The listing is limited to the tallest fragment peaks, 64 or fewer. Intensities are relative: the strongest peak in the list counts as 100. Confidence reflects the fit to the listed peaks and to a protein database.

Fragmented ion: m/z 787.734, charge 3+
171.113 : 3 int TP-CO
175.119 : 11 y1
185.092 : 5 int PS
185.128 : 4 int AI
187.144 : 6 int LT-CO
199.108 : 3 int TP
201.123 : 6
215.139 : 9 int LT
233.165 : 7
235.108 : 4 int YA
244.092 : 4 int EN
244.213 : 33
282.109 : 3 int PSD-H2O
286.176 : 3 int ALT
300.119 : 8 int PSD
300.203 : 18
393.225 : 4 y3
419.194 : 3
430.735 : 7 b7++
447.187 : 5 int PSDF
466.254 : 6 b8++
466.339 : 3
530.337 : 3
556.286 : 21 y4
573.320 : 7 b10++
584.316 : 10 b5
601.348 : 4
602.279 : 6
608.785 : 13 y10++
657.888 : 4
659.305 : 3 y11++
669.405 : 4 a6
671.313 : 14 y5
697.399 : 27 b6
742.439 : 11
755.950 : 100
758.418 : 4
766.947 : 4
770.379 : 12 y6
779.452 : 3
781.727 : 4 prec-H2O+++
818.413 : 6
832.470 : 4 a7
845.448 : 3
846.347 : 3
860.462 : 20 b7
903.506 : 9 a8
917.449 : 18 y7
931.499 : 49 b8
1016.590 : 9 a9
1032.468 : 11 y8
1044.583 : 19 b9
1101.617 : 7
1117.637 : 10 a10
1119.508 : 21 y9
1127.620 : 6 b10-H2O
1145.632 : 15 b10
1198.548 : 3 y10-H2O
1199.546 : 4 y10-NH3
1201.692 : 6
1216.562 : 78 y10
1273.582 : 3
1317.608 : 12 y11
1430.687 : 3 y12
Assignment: IRENAIYALTPSDFVDYAFR (near certain)
PTMs: none; Molecular formula: C109H161N27O32; Matched intensity: 67%; Source protein: Short chain dehydrogenase family protein (EHI_165070, C4M1Y9); Residues: 243-262; Organism: Entamoeba histolytica; Measured neutral mass: 2360.180 Da; Residues whose order the peaks leave open: I1-A5, A18-F19

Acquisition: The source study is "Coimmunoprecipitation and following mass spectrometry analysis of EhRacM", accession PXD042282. Sample: Entamoeba histolytica HM-1:IMSS. Sample details: strain: HM-1:IMSS; material: trophozoites; genotype: empty vector (pEhEx-HA mock); treatment: DSP crosslinking; medium: BIS medium; extract: anti-HA co-immunoprecipitation eluate. The digesting enzyme was trypsin. The data come from Orbitrap Fusion Lumos.